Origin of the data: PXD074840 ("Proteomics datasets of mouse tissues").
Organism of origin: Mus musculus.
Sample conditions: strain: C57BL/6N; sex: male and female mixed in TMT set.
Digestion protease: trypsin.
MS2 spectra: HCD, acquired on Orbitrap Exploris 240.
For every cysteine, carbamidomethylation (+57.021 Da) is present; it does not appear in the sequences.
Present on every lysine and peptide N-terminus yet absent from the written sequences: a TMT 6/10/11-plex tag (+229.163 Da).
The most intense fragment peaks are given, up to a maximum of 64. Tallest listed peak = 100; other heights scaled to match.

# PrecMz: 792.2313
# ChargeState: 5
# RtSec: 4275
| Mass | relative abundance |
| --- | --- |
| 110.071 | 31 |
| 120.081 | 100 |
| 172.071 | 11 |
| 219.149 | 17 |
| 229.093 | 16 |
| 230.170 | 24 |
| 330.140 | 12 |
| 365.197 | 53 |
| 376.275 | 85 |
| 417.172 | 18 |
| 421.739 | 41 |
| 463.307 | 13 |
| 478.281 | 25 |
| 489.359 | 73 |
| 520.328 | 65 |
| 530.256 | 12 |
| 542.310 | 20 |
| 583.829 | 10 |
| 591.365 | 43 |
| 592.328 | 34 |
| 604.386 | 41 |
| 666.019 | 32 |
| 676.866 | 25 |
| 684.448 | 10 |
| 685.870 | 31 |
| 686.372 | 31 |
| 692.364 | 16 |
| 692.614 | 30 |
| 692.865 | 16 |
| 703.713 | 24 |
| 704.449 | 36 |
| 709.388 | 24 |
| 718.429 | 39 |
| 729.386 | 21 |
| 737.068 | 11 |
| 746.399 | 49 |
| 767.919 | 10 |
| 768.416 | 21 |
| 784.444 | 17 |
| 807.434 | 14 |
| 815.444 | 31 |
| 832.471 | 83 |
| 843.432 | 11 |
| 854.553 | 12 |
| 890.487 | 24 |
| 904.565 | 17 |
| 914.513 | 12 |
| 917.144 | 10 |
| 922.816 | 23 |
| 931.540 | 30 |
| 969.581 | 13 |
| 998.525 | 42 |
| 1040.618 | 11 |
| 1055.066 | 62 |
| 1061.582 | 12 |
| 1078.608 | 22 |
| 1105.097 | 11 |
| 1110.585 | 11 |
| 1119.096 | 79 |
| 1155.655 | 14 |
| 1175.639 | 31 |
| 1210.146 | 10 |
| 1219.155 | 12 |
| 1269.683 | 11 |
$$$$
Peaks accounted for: [(376.275, "y1+ +K"), (489.359, "y2+ +L"), (604.386, "y3+ +D"), (718.429, "y4+ +N"), (832.471, "y5+ +N"), (931.540, "y6+ +V"), (1078.608, "y7+ +F"), (592.328, "b3+ +SFQ"), (729.386, "b4+ +H"), (365.197, "b4++"), (421.739, "b5++ +L"), (478.281, "b6++ +L"), (542.310, "b7++ +Q"), (784.444, "b11++"), (890.487, "b13++ +PD"), (998.525, "b15++ +SE"), (666.019, "b15+++"), (1055.066, "b16++ +L"), (703.713, "b16+++"), (1119.096, "b17++ +Q"), (746.399, "b17+++"), (1175.639, "b18++ +L"), (1219.155, "b19++ +S"), (1269.683, "b20++ +T"), (922.816, "b23+++ +GNG"), (815.444, "y5-NH3+"), (914.513, "y6-NH3+"), (1061.582, "y7-NH3+"), (583.829, "b8-H2O++"), (1110.585, "b17-NH3++"), (1210.146, "b19-H2O++"), (172.071, "int(GN)"), (229.093, "int(NN)"), (330.140, "int(TGNG)"), (110.071, "immonium H"), (120.081, "immonium F"), (230.170, "intact tag")]
Peptide call: SFQHLLQTLNRPDSELQLSTGNGLFVNNDLK (firm)
Calculated monoisotopic mass: 3956.1162 Da; Precursor mass error: +1.0 ppm; Explained intensity: 70%; Measured neutral mass: 3956.120 Da; Order not shown by the fragments: S1-Q3, T8-R11, P12-D13, S14-E15, G21-G23